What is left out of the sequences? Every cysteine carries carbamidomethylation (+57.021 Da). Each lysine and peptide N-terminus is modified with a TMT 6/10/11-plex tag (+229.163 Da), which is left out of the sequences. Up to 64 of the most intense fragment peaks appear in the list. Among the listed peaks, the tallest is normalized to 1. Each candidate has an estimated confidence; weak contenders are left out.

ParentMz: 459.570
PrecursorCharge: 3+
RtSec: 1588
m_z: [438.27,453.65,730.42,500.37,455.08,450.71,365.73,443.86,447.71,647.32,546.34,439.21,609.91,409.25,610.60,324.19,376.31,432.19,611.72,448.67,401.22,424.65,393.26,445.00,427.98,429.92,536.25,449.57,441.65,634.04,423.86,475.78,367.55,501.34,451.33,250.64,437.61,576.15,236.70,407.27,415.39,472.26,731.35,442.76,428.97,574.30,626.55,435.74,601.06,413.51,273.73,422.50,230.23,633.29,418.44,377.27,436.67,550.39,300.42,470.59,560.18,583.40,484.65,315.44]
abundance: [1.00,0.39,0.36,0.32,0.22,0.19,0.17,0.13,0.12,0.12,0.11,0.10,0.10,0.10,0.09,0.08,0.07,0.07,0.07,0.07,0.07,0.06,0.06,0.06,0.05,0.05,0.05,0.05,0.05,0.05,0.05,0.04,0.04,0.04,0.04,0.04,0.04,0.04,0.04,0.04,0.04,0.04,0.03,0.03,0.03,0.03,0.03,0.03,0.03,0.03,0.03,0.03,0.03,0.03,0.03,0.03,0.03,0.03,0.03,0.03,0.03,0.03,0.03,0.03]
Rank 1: NGVM[Oxidation]PSHFSR
Confidence: very high, 99%
Also possible: n/a
Elemental formula: C56[13C]4H94N17[15N]O17S; Bonds covered: 6 of 9; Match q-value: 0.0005; Protein match: Small ribosomal subunit protein eS19 (RPS19, P39019); Location: 85-94; Species: Homo sapiens; Neutral mass: 1375.688 Da; Residues the ladder does not order: N1-G2, F8-R10
Labelled peaks: 365.73 y6++ | 401.22 b2 | 409.25 y3 | 453.65 p-H2O+++ | 500.37 b3 | 501.34 b3 isotope | 546.34 y4 | 633.29 y5 | 647.32 b4 | 730.42 y6 | 731.35 y6 isotope

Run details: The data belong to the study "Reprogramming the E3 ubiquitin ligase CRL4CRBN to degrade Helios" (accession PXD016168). The sample originates from Homo sapiens. Proteolytic enzyme: trypsin. Mass spectrometer Orbitrap Fusion Lumos, fragmentation CID. Fragment tolerance: 0.5 m/z.